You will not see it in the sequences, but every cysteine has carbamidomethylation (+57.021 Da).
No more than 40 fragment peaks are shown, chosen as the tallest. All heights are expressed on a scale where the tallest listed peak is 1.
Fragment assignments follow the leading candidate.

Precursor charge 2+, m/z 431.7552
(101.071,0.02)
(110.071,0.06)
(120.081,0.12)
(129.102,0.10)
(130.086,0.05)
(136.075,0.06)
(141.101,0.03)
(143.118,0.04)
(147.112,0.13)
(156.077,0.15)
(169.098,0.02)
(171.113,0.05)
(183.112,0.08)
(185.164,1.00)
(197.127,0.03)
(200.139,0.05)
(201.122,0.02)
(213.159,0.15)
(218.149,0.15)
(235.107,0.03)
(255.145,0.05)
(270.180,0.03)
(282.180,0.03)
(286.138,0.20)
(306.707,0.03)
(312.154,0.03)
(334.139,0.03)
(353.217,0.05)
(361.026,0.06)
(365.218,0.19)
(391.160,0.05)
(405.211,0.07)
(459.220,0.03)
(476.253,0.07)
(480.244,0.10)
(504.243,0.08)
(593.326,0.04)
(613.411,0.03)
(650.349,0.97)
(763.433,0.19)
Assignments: 147.11 is y1, 218.15 is y2, 365.22 is y3, 480.24 is y4, 593.33 is y5, 650.35 is y6, 763.43 is y7, 213.16 is b2, 270.18 is b3, 129.10 is y1-H2O, 130.09 is y1-NH3, 200.14 is y2-H2O, 201.12 is y2-NH3, 185.16 is a2, 143.12 is int IG-CO, 171.11 is int IG, 286.14 is int GLD, 334.14 is int DFA, 120.08 is imm. F
Proposed peptide: VIGLDFAK
Reliability: high, 99%
Alternatives: nothing close
Molecular formula: C41H67N9O11
Theoretical neutral mass: 861.4960 Da
Mass error: -0.2 ppm
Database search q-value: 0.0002
Neutral mass: 861.496 Da

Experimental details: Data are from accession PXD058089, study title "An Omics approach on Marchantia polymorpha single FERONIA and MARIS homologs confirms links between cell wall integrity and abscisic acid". Biological source: Marchantia polymorpha. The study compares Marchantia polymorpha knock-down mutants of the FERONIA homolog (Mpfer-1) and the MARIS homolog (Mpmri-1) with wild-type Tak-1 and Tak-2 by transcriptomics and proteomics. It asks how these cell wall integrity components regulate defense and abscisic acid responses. Protein cleavage by trypsin. Note that the data were acquired on Q Exactive Plus with HCD fragmentation.